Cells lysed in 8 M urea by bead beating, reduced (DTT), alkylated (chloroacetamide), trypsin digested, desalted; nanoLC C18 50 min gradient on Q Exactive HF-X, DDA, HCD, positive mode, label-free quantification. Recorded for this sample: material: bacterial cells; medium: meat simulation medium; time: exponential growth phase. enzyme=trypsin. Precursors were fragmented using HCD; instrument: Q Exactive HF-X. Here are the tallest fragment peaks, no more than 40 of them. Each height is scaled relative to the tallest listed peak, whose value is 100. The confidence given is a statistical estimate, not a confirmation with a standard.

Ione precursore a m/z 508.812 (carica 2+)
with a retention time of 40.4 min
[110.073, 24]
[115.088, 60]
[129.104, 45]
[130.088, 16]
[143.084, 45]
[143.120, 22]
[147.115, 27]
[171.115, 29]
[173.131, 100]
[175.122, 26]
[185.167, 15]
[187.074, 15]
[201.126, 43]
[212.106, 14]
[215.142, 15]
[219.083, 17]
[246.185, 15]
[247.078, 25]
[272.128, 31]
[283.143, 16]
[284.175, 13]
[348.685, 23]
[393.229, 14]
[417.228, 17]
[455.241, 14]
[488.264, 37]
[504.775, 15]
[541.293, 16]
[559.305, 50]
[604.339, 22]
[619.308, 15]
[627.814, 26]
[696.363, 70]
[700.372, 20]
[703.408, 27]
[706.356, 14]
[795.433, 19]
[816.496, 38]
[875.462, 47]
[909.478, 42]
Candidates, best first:
1) TVIVLDTQK, high, 99%
Modified residues: none | Monoisotopic mass: 1015.5914 Da | Share of listed intensity explained: 28% | Bonds covered: 4 of 8 | Observed mass: 1015.609 Da | Order taken from the database: T1-V2, L5-Q8
Ion assignments: y1-H2O (129.104); y1-NH3 (130.088); y1 (147.115); a2 (173.131); b2 (201.126); y5 (604.339); y6 (703.408); y7 (816.496)